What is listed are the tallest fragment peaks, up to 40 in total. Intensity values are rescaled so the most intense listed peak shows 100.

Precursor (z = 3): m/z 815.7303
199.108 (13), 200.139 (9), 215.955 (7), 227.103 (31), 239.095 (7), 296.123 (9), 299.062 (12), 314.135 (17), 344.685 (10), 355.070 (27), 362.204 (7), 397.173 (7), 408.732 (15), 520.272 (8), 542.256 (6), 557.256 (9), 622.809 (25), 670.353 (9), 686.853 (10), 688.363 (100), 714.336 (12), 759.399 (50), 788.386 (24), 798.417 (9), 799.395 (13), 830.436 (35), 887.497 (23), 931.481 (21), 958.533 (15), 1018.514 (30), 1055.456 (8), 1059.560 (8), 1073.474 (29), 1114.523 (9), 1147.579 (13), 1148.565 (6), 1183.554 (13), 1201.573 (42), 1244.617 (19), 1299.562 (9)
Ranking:
1. KAKGPEEESTGSPESTAAPASASQK (prob. 0.90)
Modified residues: none; Calculated monoisotopic mass: 2444.1667 Da; Error: +1.0 ppm; From protein: Kinesin-like protein KIF22 (Kif22, Q3V300); Stretches of unproven order: K1-A2, K3-S12, P13-E14, P19-A20, S21-A22, S23-K25
Peak annotations:
| m/z | ion |
|---|---|
| 688.363 | y7 |
| 759.399 | y8 |
| 1201.573 | b12 |
| 830.436 | y9 |
| 227.103 | internal PE |
| 1018.514 | y11 |
| 622.809 | y13^2+ |
| 931.481 | y10 |
| 1244.617 | y13 |
| 314.135 | internal SPE |
| 199.108 | internal PE-CO |
| 1183.554 | b12-H2O |
| 714.336 | b14^2+ |
| 344.685 | y7^2+ |
| 670.353 | y7-H2O |
| 200.139 | b2 |
| 296.123 | internal SPE-H2O |
| 557.256 | internal PESTAA |
| 520.272 | y5 |
| 362.204 | y3 |
| 542.256 | internal PASASQ |

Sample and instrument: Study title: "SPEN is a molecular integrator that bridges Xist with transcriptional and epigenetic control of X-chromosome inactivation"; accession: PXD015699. The biological source of the sample is Mus musculus. The sample: material: nuclear extract; extract: GFP-trap immunoprecipitate. Peptides were generated by digestion with trypsin. Precursors were fragmented using HCD; instrument: Q Exactive HF-X.